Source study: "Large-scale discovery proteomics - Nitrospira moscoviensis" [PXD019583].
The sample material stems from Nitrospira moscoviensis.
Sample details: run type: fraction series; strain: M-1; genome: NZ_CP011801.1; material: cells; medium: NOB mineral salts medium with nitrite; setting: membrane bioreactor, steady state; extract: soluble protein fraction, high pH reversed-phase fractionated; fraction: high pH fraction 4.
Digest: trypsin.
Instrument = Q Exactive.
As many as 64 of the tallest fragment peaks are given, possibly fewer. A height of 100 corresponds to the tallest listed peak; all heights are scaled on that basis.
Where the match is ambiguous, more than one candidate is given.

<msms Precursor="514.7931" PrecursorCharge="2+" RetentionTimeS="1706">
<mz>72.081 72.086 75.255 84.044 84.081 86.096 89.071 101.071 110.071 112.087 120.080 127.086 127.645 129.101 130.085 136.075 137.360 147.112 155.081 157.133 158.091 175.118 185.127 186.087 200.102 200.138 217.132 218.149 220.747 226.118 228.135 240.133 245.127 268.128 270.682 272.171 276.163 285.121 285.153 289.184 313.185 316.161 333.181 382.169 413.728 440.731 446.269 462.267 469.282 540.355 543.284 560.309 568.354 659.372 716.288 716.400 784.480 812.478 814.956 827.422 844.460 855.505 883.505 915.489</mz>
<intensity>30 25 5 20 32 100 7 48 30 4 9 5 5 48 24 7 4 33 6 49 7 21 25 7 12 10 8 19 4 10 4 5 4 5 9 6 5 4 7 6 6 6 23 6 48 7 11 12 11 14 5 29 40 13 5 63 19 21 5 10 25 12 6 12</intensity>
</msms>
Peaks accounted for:
| m/z | ion |
|---|---|
| 175.118 | y1 |
| 276.163 | y2 |
| 333.181 | y3 |
| 446.269 | y4 |
| 560.309 | y5 |
| 659.372 | y6 |
| 716.400 | y7 |
| 844.460 | y8 |
| 915.489 | y9 |
| 185.127 | b2 |
| 313.185 | b3 |
| 158.091 | y1-NH3 |
| 316.161 | y3-NH3 |
| 543.284 | y5-NH3 |
| 827.422 | y8-NH3 |
| 413.728 | y8-H2O^2 |
| 157.133 | a2 |
| 186.087 | int QG |
| 200.102 | int AQ |
| 285.153 | int QGV |
| 72.081 | V immonium |
| 84.044 | Q-NH3 immonium |
| 86.096 | L/I immonium |
| 101.071 | Q immonium |
| 112.087 | R-NH3 immonium |
Interpretation: LAQGVNLGTR
Confidence: almost certain
Mods: none | Precursor mass error: -5.6 ppm | Protein's organism: Nitrospira moscoviensis | Precursor neutral mass: 1027.572 Da | Order taken from the database: none